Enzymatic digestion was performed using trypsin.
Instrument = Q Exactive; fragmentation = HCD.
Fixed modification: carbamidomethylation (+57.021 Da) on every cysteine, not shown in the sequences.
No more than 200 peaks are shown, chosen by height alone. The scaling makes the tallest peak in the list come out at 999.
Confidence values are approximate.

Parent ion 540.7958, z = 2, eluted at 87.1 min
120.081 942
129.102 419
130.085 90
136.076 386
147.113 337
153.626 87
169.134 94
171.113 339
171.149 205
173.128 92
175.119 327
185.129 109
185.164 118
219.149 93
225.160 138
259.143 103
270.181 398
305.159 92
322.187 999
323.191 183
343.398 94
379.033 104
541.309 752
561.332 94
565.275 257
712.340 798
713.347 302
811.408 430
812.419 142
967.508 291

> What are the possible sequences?
LGVVFQDFR [high]

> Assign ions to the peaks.
120.08 (immonium F); 171.11 (b2+); 175.12 (y1+); 270.18 (b3+); 305.16 (y2-NH3+); 322.19 (y2+); 323.19 (y2+ 13C); 565.28 (y4+); 712.34 (y5+); 713.35 (y5+ 13C); 811.41 (y6+); 812.42 (y6+ 13C); 967.51 (y8+)